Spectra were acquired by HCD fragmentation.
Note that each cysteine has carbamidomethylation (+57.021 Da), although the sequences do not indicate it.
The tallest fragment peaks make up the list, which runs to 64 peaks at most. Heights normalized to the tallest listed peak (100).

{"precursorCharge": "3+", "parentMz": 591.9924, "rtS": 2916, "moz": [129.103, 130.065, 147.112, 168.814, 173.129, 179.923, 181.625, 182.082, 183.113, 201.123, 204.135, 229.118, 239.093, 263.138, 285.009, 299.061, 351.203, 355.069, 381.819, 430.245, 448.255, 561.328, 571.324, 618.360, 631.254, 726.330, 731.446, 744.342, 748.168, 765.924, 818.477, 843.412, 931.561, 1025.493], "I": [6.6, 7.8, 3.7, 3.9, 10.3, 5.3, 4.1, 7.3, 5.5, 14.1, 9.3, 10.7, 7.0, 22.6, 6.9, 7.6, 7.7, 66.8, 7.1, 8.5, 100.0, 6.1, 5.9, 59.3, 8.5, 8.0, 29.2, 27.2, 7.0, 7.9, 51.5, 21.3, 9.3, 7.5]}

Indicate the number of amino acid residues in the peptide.
Its length is 17 residues.

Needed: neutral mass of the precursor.
1772.955 Da, the result of (m/z minus 1.00728) times 3.

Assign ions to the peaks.
147.112 = y(1), 204.135 = y(2), 351.203 = y(3), 448.255 = y(4), 618.360 = y(6), 731.446 = y(7), 818.477 = y(8), 931.561 = y(9), 229.118 = b(2), 744.342 = b(7), 843.412 = b(8), 129.103 = y(1)-H2O, 430.245 = y(4)-H2O, 726.330 = b(7)-H2O, 201.123 = a(2)

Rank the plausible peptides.
1) IDVTEGEVISLGLPFGK | 0.99

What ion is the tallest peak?
Peak m/z 448.255 -> y(4): the last 4 residues (PFGK), charge 1+.

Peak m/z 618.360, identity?
m/z 618.360 is identified as y(6), representing the last 6 residues (GLPFGK), charge 1+.

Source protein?
Polypyrimidine tract-binding protein 1 (PTBP1, P26599), residues 68 to 84.